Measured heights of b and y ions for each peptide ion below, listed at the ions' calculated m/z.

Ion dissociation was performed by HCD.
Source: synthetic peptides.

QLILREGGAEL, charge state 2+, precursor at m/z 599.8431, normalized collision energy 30
957.536 = 100 "y9"
844.452 = 62 "y8"
132.102 = 36 "y1"
242.150 = 34 "b2"
731.368 = 29 "y7"
355.234 = 17 "b3"
938.542 = 17 "b9"
534.296 = 16 "b10(2+)"
1067.584 = 13 "b10"
1070.620 = 11 "y10"
261.145 = 8 "y2"
624.419 = 4 "b5"
810.483 = 4 "b7"
867.505 = 4 "b8"
434.256 = 2 "b8(2+)"
469.775 = 2 "b9(2+)"
479.272 = 2 "y9(2+)"
575.267 = 2 "y6"
753.462 = 2 "b6"

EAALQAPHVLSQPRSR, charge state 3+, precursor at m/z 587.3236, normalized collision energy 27
588.833 = 100 "y10(2+)"
688.381 = 94 "y12(2+)"
624.352 = 90 "y11(2+)"
780.442 = 37 "y14(2+)"
744.923 = 36 "y13(2+)"
272.124 = 19 "b3"
201.087 = 11 "b2"
385.208 = 4 "b4"
540.307 = 4 "y9(2+)"
422.243 = 3 "y7(2+)"
471.778 = 3 "y8(2+)"
513.267 = 3 "b5"
815.960 = 3 "y15(2+)"
584.304 = 2 "b6"
175.119 = 1 "y1"
365.701 = 1 "y6(2+)"

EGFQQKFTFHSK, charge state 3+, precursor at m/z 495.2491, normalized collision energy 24
619.320 = 100 "y5"
518.272 = 63 "y4"
447.745 = 50 "y7(2+)"
511.775 = 44 "y8(2+)"
766.388 = 42 "y6"
677.849 = 40 "y11(2+)"
649.338 = 39 "y10(2+)"
371.204 = 30 "y3"
234.145 = 27 "y2"
575.804 = 26 "y9(2+)"
669.317 = 24 "b11(2+)"
310.164 = 16 "y5(2+)"
383.698 = 13 "y6(2+)"
259.640 = 12 "y4(2+)"
147.113 = 6 "y1"
187.071 = 3 "b2"
186.106 = 2 "y3(2+)"

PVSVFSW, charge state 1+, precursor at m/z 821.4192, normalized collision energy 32
284.160 = 100 "b3"
197.128 = 54 "b2"
383.229 = 49 "b4"
292.129 = 27 "y2"
530.297 = 17 "b5"
205.097 = 16 "y1"
439.198 = 12 "y3"
617.329 = 8 "b6"

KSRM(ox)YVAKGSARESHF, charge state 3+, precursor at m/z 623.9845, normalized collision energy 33
890.411 = 100 "y8"
426.723 = 28 "b7(2+)"
490.771 = 28 "b8(2+)"
852.934 = 28 "b15(2+)"
1018.506 = 28 "y9"
166.086 = 22 "y1"
303.145 = 22 "y2"
519.271 = 22 "b4"
852.440 = 22 "b7"
1089.544 = 22 "y10"
509.757 = 17 "y9(2+)"
740.888 = 17 "b13(2+)"
784.404 = 17 "b14(2+)"
833.390 = 17 "y7"
390.177 = 11 "y3"
391.205 = 11 "b6(2+)"
445.709 = 11 "y8(2+)"
545.275 = 11 "y10(2+)"

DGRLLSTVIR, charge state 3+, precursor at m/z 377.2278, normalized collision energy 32
288.203 = 100 "y2"
329.157 = 94 "b3"
387.271 = 85 "y3"
175.119 = 69 "y1"
442.241 = 63 "b4"
575.351 = 60 "y5"
488.319 = 58 "y4"
555.325 = 31 "b5"
642.357 = 9 "b6"
743.405 = 6 "b7"
165.082 = 4 "b3(2+)"
507.825 = 4 "y9(2+)"
194.139 = 3 "y3(2+)"
173.056 = 2 "b2"
221.624 = 2 "b4(2+)"
244.663 = 2 "y4(2+)"
321.682 = 2 "b6(2+)"
479.314 = 2 "y8(2+)"
688.435 = 2 "y6"

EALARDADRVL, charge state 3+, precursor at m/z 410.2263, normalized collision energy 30
458.254 = 100 "y8(2+)"
514.796 = 48 "y9(2+)"
422.735 = 20 "y7(2+)"
550.315 = 9 "y10(2+)"
502.298 = 8 "y4"
387.271 = 5 "y3"
688.362 = 5 "y6"
132.102 = 4 "y1"
573.336 = 4 "y5"
201.087 = 1 "b2"

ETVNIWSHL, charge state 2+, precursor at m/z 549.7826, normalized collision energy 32
269.161 = 100 "y2"
542.272 = 95 "y4"
356.193 = 90 "y3"
769.399 = 75 "y6"
655.356 = 46 "y5"
868.468 = 32 "y7"
231.098 = 26 "b2"
132.102 = 19 "y1"
444.209 = 7 "b4"
969.515 = 5 "y8"

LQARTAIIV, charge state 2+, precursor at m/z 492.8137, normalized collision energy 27
754.457 = 100 "b7"
867.541 = 30 "b8"
231.170 = 21 "y2"
641.373 = 16 "b6"
118.086 = 14 "y1"
377.732 = 12 "b7(2+)"
743.477 = 10 "y7"
321.190 = 5 "b6(2+)"
242.150 = 4 "b2"
434.274 = 4 "b8(2+)"
871.536 = 2 "y8"
469.288 = 1 "b4"

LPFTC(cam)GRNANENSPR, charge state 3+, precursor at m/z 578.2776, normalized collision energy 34
761.844 = 100 "y13(2+)"
688.310 = 86 "y12(2+)"
810.371 = 44 "y14(2+)"
637.786 = 21 "y11(2+)"
557.771 = 8 "y10(2+)"
473.247 = 7 "y4"
211.144 = 6 "b2"
716.332 = 5 "y6"
175.119 = 4 "y1"
272.172 = 4 "y2"
359.204 = 3 "y3"
602.289 = 3 "y5"
787.369 = 3 "y7"
901.412 = 3 "y8"

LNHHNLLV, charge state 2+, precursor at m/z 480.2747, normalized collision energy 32
365.193 = 100 "b3"
308.651 = 89 "b5(2+)"
616.295 = 67 "b5"
729.379 = 56 "b6"
118.086 = 33 "y1"
231.170 = 22 "y2"
502.252 = 22 "b4"